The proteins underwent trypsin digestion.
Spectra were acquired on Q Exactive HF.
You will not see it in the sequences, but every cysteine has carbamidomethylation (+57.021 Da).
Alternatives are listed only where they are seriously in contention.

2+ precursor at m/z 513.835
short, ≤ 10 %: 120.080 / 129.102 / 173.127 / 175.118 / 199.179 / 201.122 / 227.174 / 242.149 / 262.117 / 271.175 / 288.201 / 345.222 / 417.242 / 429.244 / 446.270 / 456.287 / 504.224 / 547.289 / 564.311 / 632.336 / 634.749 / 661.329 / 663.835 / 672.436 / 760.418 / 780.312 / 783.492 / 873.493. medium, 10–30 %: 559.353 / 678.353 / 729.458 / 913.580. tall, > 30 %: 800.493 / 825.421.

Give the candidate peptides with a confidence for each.
1. LLAGLLTGIR - 0.99

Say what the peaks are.
y8 at 800.493; y7 at 729.458; y9 at 913.580; y5 at 559.353; a2 at 199.179; y4 at 446.270; b2 at 227.174; y2 at 288.201; y1 at 175.118; y6 at 672.436; int(LAG) at 242.149; y4-NH3 at 429.244; y3 at 345.222; y2-NH3 at 271.175

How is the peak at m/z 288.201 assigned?
That peak, m/z 288.201, is y2: the last 2 residues (IR), charge 1+.

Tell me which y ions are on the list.
y1, y2, y3, y4, y5, y6, y7, y8 and y9.